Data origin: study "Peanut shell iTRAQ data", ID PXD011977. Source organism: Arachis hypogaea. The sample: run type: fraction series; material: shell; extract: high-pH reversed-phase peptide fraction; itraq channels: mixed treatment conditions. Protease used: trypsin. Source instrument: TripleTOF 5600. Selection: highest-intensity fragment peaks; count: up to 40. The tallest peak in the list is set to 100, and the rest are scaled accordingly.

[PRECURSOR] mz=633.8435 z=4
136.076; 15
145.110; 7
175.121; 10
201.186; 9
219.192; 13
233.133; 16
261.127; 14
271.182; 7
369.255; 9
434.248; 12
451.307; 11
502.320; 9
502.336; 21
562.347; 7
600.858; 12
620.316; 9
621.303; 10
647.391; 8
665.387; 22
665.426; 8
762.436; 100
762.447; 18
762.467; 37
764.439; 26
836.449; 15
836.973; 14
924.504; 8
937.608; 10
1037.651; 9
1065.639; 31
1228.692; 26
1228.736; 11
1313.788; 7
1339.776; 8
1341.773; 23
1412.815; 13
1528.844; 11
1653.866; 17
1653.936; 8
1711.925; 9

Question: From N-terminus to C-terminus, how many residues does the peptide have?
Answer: 17 residues in total.

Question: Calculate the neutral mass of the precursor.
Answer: Neutral mass: 2531.345 Da; formula: (m/z − 1.00728) × 4.

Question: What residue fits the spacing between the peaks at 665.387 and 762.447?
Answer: The observed gap, 97.060, agrees with the residue mass of proline (P), 97.053.

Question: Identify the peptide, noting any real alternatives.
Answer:
  (+304.21)-K(+304.21)AEQYLADSGVPYTIIR (prob. 0.99)

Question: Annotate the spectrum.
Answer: imm Y at 136.076, y1 at 175.121, b1^2 at 369.255, y4 at 502.336, y5-18 at 647.391, y5 at 665.387, y6 at 762.447, b8^2 at 764.439, b10^2 at 836.449, b3 at 937.608, a4 at 1037.651, b4 at 1065.639, b5 at 1228.736, a6 at 1313.788, b6 at 1341.773, b7 at 1412.815, b10-18 at 1653.936

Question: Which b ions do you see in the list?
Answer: b1, b3, b4, b5, b6, b7, b8 and b10.

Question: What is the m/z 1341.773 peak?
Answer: At m/z 1341.773: b6, corresponding to the first 6 residues (KAEQYL), charge 1+.

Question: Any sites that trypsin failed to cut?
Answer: Uncut after K1; total 1.